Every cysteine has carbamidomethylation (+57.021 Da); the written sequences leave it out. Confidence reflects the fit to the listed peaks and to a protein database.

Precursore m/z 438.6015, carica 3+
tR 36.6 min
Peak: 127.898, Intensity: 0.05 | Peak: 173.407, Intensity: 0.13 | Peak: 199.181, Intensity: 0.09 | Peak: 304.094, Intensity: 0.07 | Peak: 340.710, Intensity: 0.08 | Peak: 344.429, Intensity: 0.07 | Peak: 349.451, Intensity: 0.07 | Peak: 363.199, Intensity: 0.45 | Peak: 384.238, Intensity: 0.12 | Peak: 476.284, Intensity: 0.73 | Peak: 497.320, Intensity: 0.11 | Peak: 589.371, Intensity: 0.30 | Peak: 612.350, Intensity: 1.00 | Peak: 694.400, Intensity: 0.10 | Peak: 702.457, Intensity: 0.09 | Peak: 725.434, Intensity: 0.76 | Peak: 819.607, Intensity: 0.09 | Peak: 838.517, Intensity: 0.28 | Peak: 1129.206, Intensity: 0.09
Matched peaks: y3 363.199; b3 384.238; y4 476.284; b4 497.320; y5 589.371; b5 612.350; y6 702.457; b6 725.434; b7 838.517
Possible identities: {"RLNLDLLITSR": "confident, 99%"}
Mods: none; Formula: C57H104N18O17; Calculated mass: 1312.7827 Da; Bonds covered: 6 of 10; Neutral mass: 1312.783 Da

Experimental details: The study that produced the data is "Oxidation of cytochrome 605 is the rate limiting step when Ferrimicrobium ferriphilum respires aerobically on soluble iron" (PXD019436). Sample: Ferrimicrobium acidiphilum DSM 19497. The protein sample was treated with trypsin for digestion. Instrument: Orbitrap Fusion (fragmentation by HCD).